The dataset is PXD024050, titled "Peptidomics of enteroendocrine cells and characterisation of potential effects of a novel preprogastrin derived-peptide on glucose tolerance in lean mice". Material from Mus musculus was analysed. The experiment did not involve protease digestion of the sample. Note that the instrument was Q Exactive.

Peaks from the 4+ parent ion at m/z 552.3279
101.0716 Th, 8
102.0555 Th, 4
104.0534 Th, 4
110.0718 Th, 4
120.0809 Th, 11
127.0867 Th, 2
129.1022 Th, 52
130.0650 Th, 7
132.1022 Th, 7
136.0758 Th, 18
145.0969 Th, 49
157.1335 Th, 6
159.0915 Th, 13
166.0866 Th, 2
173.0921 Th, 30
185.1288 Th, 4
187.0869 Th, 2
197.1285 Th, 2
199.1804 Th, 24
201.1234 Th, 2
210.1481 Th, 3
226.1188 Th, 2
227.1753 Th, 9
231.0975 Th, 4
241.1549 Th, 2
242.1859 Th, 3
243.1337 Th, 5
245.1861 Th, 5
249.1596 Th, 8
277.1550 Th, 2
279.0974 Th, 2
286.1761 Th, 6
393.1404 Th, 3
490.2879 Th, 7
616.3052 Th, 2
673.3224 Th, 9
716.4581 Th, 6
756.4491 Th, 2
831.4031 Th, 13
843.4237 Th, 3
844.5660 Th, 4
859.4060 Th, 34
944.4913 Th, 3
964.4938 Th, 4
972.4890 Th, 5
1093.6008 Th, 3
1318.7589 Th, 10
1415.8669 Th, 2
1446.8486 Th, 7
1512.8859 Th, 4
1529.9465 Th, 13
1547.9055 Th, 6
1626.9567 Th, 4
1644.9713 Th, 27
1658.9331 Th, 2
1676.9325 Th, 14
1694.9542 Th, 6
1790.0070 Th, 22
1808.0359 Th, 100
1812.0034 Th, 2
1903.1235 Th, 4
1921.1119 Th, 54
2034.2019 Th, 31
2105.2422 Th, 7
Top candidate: TALLYDNMKKALKLLKTEL, probability 0.99
Modifications: none
Formula: C101H176N24O28S
Calculated mass: 2205.2807 Da
Error: +0.8 ppm
Bonds covered: 9 of 18
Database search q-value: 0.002
Taxon: Mus musculus
Order taken from the database: N7-K13, K16-E18
Peak identities: imm. E (102.06); imm. M (104.05); y1 (132.10); imm. Y (136.08); a2 (145.10); int. AL-CO (157.13); b2 (173.09); int. AL (185.13); int. LL-CO (199.18); int. LL (227.18); int. TE (231.10); int. LK (242.19); y2-H2O (243.13); int. LY-CO (249.16); int. LY (277.16); int. YD (279.10); b3 (286.18); int. YDN (393.14); y4 (490.29); y6 (716.46); y13 (1529.95); y14-H2O (1626.96); y14 (1644.97); y15 (1808.04); y16-H2O (1903.12); y16 (1921.11); y17 (2034.20); y18 (2105.24)